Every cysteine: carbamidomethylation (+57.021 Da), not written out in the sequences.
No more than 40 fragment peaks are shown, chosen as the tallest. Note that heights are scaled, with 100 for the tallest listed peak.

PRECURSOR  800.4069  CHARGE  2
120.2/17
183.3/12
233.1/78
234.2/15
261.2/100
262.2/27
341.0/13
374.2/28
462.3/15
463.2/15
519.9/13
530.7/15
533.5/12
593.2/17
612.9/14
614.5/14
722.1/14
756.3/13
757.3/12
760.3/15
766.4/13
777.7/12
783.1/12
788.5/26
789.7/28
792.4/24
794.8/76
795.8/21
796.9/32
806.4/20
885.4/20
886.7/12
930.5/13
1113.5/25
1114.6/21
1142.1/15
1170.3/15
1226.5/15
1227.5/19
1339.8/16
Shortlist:
- IFILNNEYMGMVR (0.99)
PTMs: none | Elemental formula: C72H114N18O19S2 | Monoisotopic mass: 1598.7949 Da | Bonds covered: 7 of 12 | Residues the ladder does not order: I1-F2, G10-R13
What each peak is: 462.3 -> y4; 593.2 -> y5; 756.3 -> y6; 885.4 -> y7; 1113.5 -> y9; 1226.5 -> y10; 1339.8 -> y11; 261.2 -> b2; 374.2 -> b3; 233.1 -> a2; 120.2 -> imm(F); 1114.6 -> y9 isotope

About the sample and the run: The sample material stems from Methylorubrum extorquens PA1. The sample: strain: PA1; material: bacterial cells; setting: in planta (Arabidopsis thaliana phyllosphere). Digestion: trypsin. Spectra were acquired by HCD fragmentation; the instrument was Orbitrap Fusion. MS2 resolution: low (0.5 m/z tolerance).